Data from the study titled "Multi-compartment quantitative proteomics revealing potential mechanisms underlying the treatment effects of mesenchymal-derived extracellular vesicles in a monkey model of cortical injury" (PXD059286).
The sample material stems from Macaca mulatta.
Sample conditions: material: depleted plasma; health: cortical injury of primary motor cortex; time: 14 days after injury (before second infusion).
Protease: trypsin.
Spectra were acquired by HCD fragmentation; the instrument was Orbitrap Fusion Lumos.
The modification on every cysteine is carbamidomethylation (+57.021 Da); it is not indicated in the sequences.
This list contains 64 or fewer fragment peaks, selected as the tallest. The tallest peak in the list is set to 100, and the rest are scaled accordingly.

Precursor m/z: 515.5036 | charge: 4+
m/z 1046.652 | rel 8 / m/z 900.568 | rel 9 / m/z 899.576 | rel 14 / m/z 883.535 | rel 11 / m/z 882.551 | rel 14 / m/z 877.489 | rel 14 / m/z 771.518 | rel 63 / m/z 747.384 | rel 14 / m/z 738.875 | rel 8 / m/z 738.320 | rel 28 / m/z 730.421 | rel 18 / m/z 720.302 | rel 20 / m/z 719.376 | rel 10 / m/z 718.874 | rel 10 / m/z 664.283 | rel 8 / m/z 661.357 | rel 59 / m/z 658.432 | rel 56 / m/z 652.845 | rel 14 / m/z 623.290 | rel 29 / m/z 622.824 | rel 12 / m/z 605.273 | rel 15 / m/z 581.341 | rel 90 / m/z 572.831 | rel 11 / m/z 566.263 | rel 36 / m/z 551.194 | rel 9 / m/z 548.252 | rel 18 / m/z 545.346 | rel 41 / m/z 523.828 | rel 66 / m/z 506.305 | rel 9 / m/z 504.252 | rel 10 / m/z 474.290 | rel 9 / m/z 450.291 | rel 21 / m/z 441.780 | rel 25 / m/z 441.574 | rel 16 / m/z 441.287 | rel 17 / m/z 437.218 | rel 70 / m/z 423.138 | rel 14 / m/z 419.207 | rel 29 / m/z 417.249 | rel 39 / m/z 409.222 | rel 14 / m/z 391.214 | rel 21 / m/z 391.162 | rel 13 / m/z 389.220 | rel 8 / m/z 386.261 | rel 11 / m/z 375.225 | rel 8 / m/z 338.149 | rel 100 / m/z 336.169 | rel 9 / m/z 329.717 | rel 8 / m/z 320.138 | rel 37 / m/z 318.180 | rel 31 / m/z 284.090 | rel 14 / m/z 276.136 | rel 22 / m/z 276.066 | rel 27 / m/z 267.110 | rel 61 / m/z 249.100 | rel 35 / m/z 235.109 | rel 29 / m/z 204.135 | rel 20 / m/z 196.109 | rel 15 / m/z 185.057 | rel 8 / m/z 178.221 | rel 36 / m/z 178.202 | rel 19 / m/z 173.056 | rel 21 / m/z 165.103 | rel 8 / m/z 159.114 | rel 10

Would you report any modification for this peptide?
No.

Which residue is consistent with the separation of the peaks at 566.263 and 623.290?
The step is 57.027; glycine (G) has residue mass 57.021 and matches it.

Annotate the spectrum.
y2 +GK = 204.135; y3 +N = 318.180; y4 +V = 417.249; y5 +K = 545.346; y6 +L = 658.432; y6^2 = 329.717; y7 +L = 771.518; y7^2 = 386.261; y8 +Q = 899.576; y8^2 = 450.291; y9 +F = 1046.652; y9^2 = 523.828; y10^2 +D = 581.341; y11^2 +C = 661.357; y12^2 +D = 718.874; y13^2 +G = 747.384; b2 +EH = 267.110; b3 +A = 338.149; b4 +V = 437.218; b5 +E = 566.263; b6 +G = 623.290; b7 +D = 738.320; y8-NH3 = 882.551; y8-NH3^2 = 441.780; y10-NH3^2 = 572.831; y11-NH3^2 = 652.845; y13-NH3^2 = 738.875; b2-H2O = 249.100; b3-H2O = 320.138; b4-H2O = 419.207; b6-H2O = 605.273; b7-H2O = 720.302; a4 = 409.222; internal-GD = 173.056; internal-DC = 276.066; internal-FQ = 276.136; internal-FQL = 389.220; internal-DFQ = 391.162; internal-CDF = 423.138; internal-DFQL = 504.252; internal-CDFQ = 551.194; y12^2 M+1 = 719.376

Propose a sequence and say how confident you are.
EHAVEGDCDFQLLKVNGK, very strong, 99%